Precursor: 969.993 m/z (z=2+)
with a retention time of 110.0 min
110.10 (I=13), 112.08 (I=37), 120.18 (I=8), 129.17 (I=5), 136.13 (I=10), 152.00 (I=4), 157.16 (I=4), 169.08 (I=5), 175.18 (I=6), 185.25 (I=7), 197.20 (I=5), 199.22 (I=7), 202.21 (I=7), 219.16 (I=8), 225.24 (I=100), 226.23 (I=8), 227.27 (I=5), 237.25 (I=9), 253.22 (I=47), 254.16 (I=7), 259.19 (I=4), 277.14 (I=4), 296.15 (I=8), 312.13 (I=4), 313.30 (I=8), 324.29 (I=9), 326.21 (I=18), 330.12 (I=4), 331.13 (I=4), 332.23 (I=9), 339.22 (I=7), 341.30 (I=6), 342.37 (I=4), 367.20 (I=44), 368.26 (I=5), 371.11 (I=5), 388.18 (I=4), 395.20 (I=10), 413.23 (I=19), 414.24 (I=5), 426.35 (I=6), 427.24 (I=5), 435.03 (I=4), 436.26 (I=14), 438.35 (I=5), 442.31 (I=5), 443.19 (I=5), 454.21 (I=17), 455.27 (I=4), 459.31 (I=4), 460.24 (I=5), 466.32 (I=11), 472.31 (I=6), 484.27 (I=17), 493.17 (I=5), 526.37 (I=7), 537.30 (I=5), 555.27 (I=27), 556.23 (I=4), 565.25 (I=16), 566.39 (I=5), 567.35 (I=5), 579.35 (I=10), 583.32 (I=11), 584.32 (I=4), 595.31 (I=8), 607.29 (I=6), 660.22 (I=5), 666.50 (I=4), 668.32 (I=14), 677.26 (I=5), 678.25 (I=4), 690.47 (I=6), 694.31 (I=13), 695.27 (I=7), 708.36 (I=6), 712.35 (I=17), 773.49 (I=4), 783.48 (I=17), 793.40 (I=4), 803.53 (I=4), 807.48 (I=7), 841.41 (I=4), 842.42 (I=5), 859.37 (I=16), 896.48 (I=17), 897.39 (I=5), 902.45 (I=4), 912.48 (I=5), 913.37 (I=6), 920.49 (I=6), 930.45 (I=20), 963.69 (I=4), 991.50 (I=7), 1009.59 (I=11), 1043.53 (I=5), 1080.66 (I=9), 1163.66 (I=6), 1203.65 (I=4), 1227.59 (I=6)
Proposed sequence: (+26)-LLNSEEM(ox)ALLDIAASHVA [90%]
Intensity explained: 65%; Backbone bonds with an ion: 14 of 17; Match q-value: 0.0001; Measured neutral mass: 1937.971 Da; Order taken from the database: L1-L2, H16-A18
Peaks accounted for: 110.10 is immonium H, 112.08 is a1, 225.24 is a2, 253.22 is b2, 326.21 is y3, 339.22 is a3, 367.20 is b3, 368.26 is b3 iso1, 395.20 is y4-H2O, 413.23 is y4, 414.24 is y4 iso1, 426.35 is a4, 436.26 is b4-H2O, 454.21 is b4, 455.27 is b4 iso1, 466.32 is y5-H2O, 484.27 is y5, 537.30 is y6-H2O, 555.27 is y6, 556.23 is y6 iso1, 565.25 is b5-H2O, 583.32 is b5, 584.32 is b5 iso1, 668.32 is y7, 694.31 is b6-H2O, 712.35 is b6, 783.48 is y8, 841.41 is b7-H2O, 842.42 is b7-NH3, 859.37 is b7, 896.48 is y9, 897.39 is y9 iso1, 902.45 is a8, 912.48 is b8-H2O, 913.37 is b8-NH3, 930.45 is b8, 991.50 is y10-H2O, 1009.59 is y10, 1043.53 is b9, 1080.66 is y11, 1227.59 is y12

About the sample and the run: Experimental condition: organism: Salmonella enterica serovar Typhimurium; material: cells; medium: M9CA medium with glucose. The digesting enzyme was trypsin. The instrument in this experiment was Orbitrap Fusion Lumos. Low-resolution MS/MS; allow 0.5 m/z on fragment masses.